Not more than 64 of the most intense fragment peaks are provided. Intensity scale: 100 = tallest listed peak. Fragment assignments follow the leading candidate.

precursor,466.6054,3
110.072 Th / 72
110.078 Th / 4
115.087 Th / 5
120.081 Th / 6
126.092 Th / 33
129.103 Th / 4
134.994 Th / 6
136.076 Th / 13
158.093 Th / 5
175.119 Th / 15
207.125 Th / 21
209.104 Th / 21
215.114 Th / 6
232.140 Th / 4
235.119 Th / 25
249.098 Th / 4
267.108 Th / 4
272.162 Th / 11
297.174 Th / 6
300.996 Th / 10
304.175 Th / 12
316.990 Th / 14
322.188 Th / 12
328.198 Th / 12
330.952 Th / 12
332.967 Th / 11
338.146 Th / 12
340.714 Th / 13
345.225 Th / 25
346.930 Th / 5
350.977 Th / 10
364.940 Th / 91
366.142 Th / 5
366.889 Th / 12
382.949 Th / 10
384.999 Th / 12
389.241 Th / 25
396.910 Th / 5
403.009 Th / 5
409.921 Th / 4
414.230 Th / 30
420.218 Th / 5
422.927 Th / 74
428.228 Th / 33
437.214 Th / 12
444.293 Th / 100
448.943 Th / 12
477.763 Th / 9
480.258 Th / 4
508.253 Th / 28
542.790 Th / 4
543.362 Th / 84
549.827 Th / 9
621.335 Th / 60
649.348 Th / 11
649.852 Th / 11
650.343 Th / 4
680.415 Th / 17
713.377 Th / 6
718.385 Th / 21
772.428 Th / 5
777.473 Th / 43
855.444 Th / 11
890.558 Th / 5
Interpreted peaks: y1 175.12, y2 232.14, y3 345.23, y4 444.29, y5 543.36, y6 680.42, y6^2 340.71, y7 777.47, y7^2 389.24, y8 890.56, y10^2 549.83, y10^3 366.89, b3 437.21, b4 508.25, b5 621.34, b6 718.39, b7 855.44, b7^2 428.23, b8^2 477.76, y1-NH3 158.09, y2-NH3 215.11, y3-NH3 328.20, a2 272.16, a4 480.26, int PH-CO 207.13, int HA 209.10, int PH 235.12, int EH-H2O 249.10, int EH 267.11, int HAI 322.19, int EHA 338.15, imm H 110.07
Candidates, best first:
- (ac)-KEHAIPHVVLGR: 0.99
Formula: C63H104N20O16
Theoretical neutral mass: 1396.7939 Da
Precursor mass error: +0.3 ppm
Matched intensity: 63%
Bond coverage: 10 of 11
Protein match: Oxidative stress-induced growth inhibitor 1 (OSGIN1, Q9UJX0)

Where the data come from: Origin (species): Homo sapiens. Protein digestion was performed with trypsin. Fragmentation was carried out by HCD.